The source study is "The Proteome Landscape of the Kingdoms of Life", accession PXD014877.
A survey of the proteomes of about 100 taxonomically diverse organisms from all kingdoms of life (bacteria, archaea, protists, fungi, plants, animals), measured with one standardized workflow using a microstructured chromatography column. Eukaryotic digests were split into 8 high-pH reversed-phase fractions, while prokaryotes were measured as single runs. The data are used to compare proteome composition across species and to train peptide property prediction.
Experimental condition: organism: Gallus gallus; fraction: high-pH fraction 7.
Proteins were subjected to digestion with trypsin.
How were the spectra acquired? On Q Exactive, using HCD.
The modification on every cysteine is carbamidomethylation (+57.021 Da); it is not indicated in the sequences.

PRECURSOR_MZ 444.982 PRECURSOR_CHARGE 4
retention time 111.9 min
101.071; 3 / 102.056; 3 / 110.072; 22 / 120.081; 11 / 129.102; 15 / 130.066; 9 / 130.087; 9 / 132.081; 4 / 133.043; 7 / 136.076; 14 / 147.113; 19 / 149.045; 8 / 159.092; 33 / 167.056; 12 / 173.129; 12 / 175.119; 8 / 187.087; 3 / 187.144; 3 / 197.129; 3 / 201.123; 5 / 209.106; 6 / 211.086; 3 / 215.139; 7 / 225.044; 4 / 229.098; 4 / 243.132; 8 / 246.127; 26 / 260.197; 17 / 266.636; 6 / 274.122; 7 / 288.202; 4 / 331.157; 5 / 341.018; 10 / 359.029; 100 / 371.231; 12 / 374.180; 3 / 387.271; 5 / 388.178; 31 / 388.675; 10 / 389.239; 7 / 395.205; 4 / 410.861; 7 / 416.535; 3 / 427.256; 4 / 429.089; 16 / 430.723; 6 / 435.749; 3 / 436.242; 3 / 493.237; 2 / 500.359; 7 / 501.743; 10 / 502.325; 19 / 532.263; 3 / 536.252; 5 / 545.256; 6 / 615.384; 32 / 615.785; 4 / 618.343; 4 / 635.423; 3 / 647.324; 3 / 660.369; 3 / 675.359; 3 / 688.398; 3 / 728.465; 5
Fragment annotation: y1 = 147.113, y2 = 260.197, y3 = 389.239, y4 = 502.325, y5 = 688.398, b2 = 209.106, b4 = 395.205, b5 = 532.263, b5^2 = 266.636, b6^2 = 331.157, b7^2 = 388.178, b9^2 = 501.743, b10^2 = 545.256, y1-H2O = 129.102, y1-NH3 = 130.087, y3-H2O = 371.231, y7-H2O^2 = 436.242, b10-H2O^2 = 536.252, immonium E = 102.056, immonium H = 110.072, immonium W = 159.092
Call: HASVHENLNSWIELK
Confidence: 99%
Could also be: none found
PTMs: none | Bonds covered: 11 of 14 | Protein: E3 ubiquitin-protein ligase MYCBP2 (MYCBP2, A0A8V0X3S6) | Residues the ladder does not order: H1-A2, S3-V4, L8-N9